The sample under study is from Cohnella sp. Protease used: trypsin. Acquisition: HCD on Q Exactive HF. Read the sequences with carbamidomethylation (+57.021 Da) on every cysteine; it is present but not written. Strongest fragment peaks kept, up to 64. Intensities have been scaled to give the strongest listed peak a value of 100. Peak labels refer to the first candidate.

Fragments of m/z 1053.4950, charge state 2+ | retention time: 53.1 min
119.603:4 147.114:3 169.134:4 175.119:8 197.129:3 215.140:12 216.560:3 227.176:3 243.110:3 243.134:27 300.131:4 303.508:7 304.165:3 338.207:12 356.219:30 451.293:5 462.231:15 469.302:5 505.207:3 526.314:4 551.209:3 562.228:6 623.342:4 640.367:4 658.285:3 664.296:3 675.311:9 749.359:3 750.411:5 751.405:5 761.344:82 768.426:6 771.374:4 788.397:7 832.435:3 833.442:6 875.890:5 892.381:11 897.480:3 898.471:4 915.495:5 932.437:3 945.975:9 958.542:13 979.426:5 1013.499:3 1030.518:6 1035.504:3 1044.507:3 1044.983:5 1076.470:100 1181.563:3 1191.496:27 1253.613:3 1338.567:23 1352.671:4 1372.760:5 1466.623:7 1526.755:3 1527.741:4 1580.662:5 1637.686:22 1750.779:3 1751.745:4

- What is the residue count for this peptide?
  19 residues.

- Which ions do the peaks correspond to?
  y1: 175.119
a2: 215.140
internal-IL: 227.176
internal-NQ: 243.110
b2: 243.134
internal-GNQ: 300.131
y2: 304.165
b3-H2O: 338.207
b3: 356.219
b4-H2O: 451.293
y4: 462.231
b4: 469.302
internal-NQFD: 505.207
b6-NH3: 623.342
b6: 640.367
y6: 664.296
b7-H2O: 750.411
b7-NH3: 751.405
y7: 761.344
b7: 768.426
y16 2+: 875.890
y8: 892.381
b8-H2O: 897.480
b8-NH3: 898.471
b8: 915.495
y17 2+: 932.437
b9-NH3: 1013.499
b9: 1030.518
prec-NH3 2+: 1044.983
y10: 1076.470
y11: 1191.496
y12: 1338.567
y13: 1466.623
y14: 1580.662
y15: 1637.686
y16: 1750.779

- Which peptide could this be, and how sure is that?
    EILLGNQFDPSMPSDSAER (prob. 99%)